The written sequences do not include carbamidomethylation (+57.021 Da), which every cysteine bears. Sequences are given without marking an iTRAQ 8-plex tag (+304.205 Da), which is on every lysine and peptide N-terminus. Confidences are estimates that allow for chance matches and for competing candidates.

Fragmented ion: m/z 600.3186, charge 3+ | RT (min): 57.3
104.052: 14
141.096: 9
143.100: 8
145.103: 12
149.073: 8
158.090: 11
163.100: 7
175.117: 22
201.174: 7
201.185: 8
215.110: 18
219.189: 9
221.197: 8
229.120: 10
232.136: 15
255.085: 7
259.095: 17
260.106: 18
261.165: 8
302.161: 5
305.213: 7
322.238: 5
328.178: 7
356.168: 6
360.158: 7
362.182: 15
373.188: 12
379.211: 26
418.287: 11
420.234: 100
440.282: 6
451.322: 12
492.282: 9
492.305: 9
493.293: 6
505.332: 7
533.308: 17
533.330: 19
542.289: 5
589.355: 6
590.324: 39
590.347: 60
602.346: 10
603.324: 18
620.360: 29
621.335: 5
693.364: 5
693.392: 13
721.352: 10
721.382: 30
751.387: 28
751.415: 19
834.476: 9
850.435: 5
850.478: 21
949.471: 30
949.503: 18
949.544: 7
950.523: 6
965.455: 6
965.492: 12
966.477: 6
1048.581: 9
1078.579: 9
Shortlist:
* DLGMLDVMQIFGR 0.99
Modifications: only the fixed ones
Elemental formula: C72[13C]7H131N20[15N]O22S2
Monoisotopic mass: 1797.9424 Da
Mass error: -4.7 ppm
Intensity explained: 59%
Bond coverage: 11 of 12
Measured neutral mass: 1797.934 Da
Order not shown by the fragments: F11-G12
Peak assignments: 420.23 -> b_1 | 590.35 -> b_3 | 721.38 -> b_4 | 620.36 -> y_5 | 751.39 -> y_6 | 379.21 -> y_3 | 175.12 -> y_1 | 850.48 -> y_7 | 533.33 -> b_2 | 949.50 -> b_6 | 215.11 -> y_2-NH3 | 260.11 -> int(MQ) | 603.32 -> y_5-NH3 | 362.18 -> y_3-NH3 | 104.05 -> imm. M | 693.39 -> a_4 | 965.49 -> y_8 | 158.09 -> y_1-NH3 | 229.12 -> int(LD) | 1078.58 -> y_9 | 834.48 -> b_5 | 1048.58 -> b_7 | 492.31 -> y_4 | 305.21 -> intact tag | 505.33 -> a_2 | 360.16 -> int(MLD) | 302.16 -> y_5-NH3^2+

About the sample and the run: The biological source of the sample is Arachis hypogaea. Sample details: run type: fraction series; material: shell; extract: high-pH reversed-phase peptide fraction; itraq channels: mixed treatment conditions. Protease used: trypsin. MS/MS acquired on TripleTOF 5600.